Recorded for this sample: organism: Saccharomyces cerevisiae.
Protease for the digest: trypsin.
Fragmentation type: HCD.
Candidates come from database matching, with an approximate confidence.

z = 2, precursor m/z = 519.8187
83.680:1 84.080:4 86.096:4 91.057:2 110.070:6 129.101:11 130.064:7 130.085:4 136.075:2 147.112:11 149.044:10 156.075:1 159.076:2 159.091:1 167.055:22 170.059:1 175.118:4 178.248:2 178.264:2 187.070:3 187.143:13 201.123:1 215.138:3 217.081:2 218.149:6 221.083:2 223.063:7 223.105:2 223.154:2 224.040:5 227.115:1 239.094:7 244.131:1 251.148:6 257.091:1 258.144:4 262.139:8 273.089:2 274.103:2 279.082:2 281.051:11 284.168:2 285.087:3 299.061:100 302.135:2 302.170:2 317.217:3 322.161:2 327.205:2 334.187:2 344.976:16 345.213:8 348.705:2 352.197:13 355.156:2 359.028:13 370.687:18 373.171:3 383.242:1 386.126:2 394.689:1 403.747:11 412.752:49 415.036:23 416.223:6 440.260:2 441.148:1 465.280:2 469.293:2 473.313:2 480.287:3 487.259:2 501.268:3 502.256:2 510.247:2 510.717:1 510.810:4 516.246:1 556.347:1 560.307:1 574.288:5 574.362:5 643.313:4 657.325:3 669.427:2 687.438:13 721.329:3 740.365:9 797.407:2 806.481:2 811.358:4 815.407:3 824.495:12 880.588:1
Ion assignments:
147.112,y1
345.213,y3
473.313,y4
687.438,y6
824.495,y7
412.752,y7++
469.293,y8++
215.138,b2
352.197,b3
465.280,b4
129.101,y1-H2O
130.085,y1-NH3
327.205,y3-H2O
556.347,y5-H2O
669.427,y6-H2O
806.481,y7-H2O
403.747,y7-H2O++
334.187,b3-H2O
187.143,a2
510.810,precursor-H2O++
84.080,Imm-K-NH3
86.096,Imm-L/I
110.070,Imm-H
Ranking: {"TIHLTKPTK": "very strong"}
Modifications: none | Elemental formula: C47H83N13O13 | Calculated mass: 1037.6233 Da | Precursor mass error: -0.5 ppm | Matched intensity: 32% | Cleavages seen: 7 of 8 | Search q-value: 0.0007 | Order taken from the database: P7-T8